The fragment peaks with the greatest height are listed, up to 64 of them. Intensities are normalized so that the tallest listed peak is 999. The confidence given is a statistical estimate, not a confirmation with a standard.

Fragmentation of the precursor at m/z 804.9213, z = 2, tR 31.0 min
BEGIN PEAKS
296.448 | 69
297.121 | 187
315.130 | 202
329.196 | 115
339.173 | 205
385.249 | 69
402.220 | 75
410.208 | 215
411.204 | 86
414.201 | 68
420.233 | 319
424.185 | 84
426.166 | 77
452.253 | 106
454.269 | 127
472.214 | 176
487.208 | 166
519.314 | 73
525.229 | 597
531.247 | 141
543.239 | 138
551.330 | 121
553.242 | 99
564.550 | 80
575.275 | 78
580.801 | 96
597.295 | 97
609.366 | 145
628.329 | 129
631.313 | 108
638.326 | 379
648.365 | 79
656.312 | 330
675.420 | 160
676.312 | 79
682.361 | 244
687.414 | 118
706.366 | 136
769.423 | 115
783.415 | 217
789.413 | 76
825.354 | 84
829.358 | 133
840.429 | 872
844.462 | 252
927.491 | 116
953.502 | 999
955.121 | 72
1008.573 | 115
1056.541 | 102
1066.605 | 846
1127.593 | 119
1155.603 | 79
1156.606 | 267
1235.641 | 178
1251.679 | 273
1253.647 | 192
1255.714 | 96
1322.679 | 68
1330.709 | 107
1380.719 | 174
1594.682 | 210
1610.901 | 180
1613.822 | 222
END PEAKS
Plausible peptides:
1. EVEGQILGTYVC(+57.02)IK (prob. 99%)
Monoisotopic mass: 1607.8229 Da | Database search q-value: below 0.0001 | Organism: Homo sapiens | Measured neutral mass: 1607.828 Da
Peak annotations: 420.233 -> y3, 682.361 -> y5, 783.415 -> y6, 840.429 -> y7, 953.502 -> y8, 1066.605 -> y9, 1251.679 -> y11, 1380.719 -> y12, 543.239 -> b5, 656.312 -> b6, 769.423 -> b7, 927.491 -> b9, 402.220 -> y3-H2O, 525.229 -> b5-H2O, 638.326 -> b6-H2O, 628.329 -> a6, 297.121 -> int(EGQ-H2O), 315.130 -> int(EGQ), 414.201 -> int(VEGQ)

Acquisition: Species: Homo sapiens. Protease for the digest: trypsin. The peptides were measured on maXis.